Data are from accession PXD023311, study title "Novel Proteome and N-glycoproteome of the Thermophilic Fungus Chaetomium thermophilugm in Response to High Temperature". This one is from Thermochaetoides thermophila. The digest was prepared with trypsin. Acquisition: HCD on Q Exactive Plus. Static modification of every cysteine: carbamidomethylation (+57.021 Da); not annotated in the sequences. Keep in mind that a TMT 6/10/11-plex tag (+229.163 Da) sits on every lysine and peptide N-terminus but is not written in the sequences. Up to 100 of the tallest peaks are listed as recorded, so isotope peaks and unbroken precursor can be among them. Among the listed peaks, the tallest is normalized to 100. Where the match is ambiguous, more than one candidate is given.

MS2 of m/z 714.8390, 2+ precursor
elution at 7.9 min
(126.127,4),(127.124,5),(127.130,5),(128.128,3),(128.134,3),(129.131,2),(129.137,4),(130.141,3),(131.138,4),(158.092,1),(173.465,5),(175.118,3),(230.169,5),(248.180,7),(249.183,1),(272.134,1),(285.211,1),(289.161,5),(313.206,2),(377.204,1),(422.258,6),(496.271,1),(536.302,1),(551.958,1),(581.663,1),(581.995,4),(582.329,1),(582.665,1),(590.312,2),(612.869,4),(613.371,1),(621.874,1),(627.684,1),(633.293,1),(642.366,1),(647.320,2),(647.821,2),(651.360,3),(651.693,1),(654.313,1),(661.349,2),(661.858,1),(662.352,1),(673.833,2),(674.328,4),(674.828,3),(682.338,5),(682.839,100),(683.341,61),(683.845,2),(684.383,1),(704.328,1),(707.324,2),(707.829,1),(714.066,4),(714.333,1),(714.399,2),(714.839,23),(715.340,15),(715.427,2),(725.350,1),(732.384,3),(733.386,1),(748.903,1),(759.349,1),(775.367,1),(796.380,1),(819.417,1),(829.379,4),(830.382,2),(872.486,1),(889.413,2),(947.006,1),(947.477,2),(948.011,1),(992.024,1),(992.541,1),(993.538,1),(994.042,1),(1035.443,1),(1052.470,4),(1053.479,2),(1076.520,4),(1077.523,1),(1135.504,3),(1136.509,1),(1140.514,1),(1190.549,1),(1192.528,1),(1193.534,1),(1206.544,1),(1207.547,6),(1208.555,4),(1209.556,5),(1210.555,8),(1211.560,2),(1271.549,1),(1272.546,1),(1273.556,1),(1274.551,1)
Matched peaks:
126.13: reporter
127.12: reporter
127.13: reporter
128.13: reporter
128.13: reporter
129.13: reporter
129.14: reporter
130.14: reporter
131.14: reporter
158.09: y1-NH3
175.12: y1
230.17: intact tag
272.13: y2-NH3
289.16: y2
377.20: b1
590.31: b3-CH4SO
633.29: y5
654.31: b3
661.35: b4-CH4SO
662.35: b4-CH4SO 13C
682.84: prec-CH4SO++
683.34: prec-CH4SO++ 13C
683.85: prec-CH4SO++ 13C2
704.33: y6
714.84: prec++
715.34: prec++ 13C
725.35: b4
732.38: b5-CH4SO
733.39: b5-CH4SO 13C
775.37: y7
796.38: b5
819.42: b6-CH4SO
889.41: y8
947.48: b7-CH4SO
1035.44: y9-NH3
1052.47: y9
1053.48: y9 13C
1076.52: b8-CH4SO
1077.52: b8-CH4SO 13C
1140.51: b8
Ranking:
1. M[Oxidation]YNAASQENR (90%)
Elemental formula: C55[13C]4H94N17[15N]O21S
Calculated monoisotopic mass: 1427.6666 Da
Intensity explained: 69%
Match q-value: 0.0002
Organism: Chaetomium thermophilum
Order not fixed by the main ion series: S6-E8